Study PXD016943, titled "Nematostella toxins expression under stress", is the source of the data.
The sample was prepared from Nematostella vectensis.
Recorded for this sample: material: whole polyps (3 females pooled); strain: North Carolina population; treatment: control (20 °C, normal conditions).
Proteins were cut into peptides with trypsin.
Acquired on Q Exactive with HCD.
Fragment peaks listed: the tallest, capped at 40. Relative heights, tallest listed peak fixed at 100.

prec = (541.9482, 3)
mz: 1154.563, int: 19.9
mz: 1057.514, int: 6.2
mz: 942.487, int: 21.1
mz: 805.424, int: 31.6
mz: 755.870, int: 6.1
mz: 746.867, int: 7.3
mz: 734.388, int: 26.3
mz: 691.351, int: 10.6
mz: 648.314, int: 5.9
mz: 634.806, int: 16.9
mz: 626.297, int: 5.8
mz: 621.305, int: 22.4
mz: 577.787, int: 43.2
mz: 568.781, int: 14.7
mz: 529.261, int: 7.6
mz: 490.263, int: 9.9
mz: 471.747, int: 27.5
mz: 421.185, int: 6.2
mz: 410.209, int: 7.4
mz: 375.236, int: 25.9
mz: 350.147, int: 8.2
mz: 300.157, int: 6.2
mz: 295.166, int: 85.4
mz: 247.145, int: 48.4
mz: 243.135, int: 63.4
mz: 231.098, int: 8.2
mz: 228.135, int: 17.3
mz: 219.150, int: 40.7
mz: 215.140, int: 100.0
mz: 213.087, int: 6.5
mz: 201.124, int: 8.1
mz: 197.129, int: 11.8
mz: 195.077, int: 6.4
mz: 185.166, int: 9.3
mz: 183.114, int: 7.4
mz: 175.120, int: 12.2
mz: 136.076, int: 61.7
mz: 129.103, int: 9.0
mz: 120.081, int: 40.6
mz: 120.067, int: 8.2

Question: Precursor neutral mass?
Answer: It comes to 1622.823 Da, via (m/z − 1.00728) × 3.

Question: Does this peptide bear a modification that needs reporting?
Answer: None.

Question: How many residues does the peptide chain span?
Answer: Residues: 14.

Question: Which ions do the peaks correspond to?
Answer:
ion	m/z
y1	175.12
y3	375.24
y4	490.26
y5	621.31
y6	734.39
y7	805.42
y8	942.49
y8++	471.75
y9	1057.51
y9++	529.26
y10	1154.56
y10++	577.79
y11++	634.81
y12++	691.35
y13++	755.87
b2	243.14
b7++	410.21
y10-H2O++	568.78
y11-NH3++	626.30
y13-H2O++	746.87
a2	215.14
int SL-H2O	183.11
int SL	201.12
int PD	213.09
int IN	228.14
int PDH	350.15
int PDHA	421.19

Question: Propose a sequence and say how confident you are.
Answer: {"LEINPDHAIMDSLR": 0.99}